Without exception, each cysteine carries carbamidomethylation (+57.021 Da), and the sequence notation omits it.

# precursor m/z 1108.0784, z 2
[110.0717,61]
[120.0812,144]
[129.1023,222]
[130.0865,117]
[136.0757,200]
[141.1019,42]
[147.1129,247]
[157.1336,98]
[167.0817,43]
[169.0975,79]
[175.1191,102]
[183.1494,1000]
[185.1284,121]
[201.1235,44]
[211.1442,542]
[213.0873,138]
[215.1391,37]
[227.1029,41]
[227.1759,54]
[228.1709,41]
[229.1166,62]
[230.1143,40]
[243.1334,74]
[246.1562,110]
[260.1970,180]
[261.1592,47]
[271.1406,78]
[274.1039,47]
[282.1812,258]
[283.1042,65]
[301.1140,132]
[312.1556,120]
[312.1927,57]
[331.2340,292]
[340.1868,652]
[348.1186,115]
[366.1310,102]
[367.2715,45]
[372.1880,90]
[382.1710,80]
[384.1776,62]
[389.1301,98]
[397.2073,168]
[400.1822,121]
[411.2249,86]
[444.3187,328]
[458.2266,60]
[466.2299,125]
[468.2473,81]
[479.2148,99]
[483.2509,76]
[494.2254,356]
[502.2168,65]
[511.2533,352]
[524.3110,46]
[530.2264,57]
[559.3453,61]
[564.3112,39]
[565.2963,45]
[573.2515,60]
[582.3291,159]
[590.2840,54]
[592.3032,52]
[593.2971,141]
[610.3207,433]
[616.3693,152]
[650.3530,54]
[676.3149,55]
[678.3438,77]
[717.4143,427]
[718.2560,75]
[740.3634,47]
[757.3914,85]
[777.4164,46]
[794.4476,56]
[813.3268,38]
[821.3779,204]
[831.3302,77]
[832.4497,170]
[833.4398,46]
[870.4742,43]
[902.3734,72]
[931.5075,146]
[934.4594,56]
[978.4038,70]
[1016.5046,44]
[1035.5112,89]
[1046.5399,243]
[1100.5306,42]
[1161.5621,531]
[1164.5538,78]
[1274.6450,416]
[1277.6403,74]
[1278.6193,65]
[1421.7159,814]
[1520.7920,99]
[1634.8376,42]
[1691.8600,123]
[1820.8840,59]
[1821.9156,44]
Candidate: LAPIEGNVFIDDVDTGDIALK
Confidence in the match: 99%
Modifications: none; Elemental formula: C99H159N23O34; Bonds covered: 19 of 20; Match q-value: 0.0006; Precursor neutral mass: 2214.142 Da
Fragment assignments: 147.1129 = y1, 260.1970 = y2, 331.2340 = y3, 444.3187 = y4, 559.3453 = y5, 616.3693 = y6, 717.4143 = y7, 832.4497 = y8, 931.5075 = y9, 1046.5399 = y10, 1161.5621 = y11, 1274.6450 = y12, 1421.7159 = y13, 1520.7920 = y14, 1634.8376 = y15, 1691.8600 = y16, 1820.8840 = y17, 185.1284 = b2, 282.1812 = b3, 524.3110 = b5, 794.4476 = b8, 129.1023 = y1-H2O, 130.0865 = y1-NH3, 678.3438 = b7-NH3, 777.4164 = b8-NH3, 157.1336 = a2, 271.1406 = internal GNV, 274.1039 = internal DTG, 283.1042 = internal EGN-H2O, 301.1140 = internal EGN, 340.1868 = internal PIE, 389.1301 = internal DTGD, 397.2073 = internal PIEG, 400.1822 = internal EGNV, 411.2249 = internal APIE, 511.2533 = internal PIEGN, 610.3207 = internal PIEGNV, 120.0812 = F immonium

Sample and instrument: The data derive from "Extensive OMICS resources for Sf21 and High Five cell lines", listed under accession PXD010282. Species listed for the study: Spodoptera frugiperda and Trichoplusia ni. Recorded for this sample: strain: Sf21; material: cells; extract: tryptic peptides, high pH reversed-phase prefractionated; method: MaxQuant Andromeda peak list, HCD FTMS. Protease: trypsin. Fragment m/z values are singly charged equivalents where a charge could be assigned, and as recorded otherwise.